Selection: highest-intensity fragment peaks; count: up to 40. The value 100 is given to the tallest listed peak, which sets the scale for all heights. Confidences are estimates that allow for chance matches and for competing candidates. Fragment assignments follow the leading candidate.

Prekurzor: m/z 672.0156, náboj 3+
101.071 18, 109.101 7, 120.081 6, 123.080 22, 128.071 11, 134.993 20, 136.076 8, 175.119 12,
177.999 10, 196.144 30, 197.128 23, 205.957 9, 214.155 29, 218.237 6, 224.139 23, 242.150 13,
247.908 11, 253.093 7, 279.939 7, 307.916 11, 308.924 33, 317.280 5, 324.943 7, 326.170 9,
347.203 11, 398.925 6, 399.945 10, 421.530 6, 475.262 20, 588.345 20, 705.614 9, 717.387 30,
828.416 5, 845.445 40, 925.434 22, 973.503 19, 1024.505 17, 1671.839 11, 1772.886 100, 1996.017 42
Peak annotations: 101.071 -> a1, 175.119 -> y1, 214.155 -> a2, 224.139 -> b2-18, 242.150 -> b2, 326.170 -> b3-17, 347.203 -> y3, 475.262 -> y4, 588.345 -> y5, 717.387 -> y6, 828.416 -> y7-17, 845.445 -> y7, 925.434 -> b8-17, 973.503 -> y8, 1024.505 -> b9-17, 1671.839 -> y14, 1772.886 -> y15
Candidates, best first:
1. QLTAERDQVQQELQTAR: 99%
Modifications: none
Molecular formula: C82H140N28O31
Theoretical neutral mass: 2013.0239 Da
Precursor mass error: +0.5 ppm
Intensity explained: 57%
Backbone bonds with an ion: 9 of 16
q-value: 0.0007
From protein: DNA ligase (lig, P73196)
Residues: 228-244
Measured neutral mass: 2013.025 Da
Residues whose order the peaks leave open: Q1-L2, A4-V9, T15-A16

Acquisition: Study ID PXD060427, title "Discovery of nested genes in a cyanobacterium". organism=Synechocystis sp. PCC 6803. The peptides come from proteins digested with trypsin. Instrument used: Q Exactive HF. Fragments with a clear isotope pattern were recalculated as singly charged ions.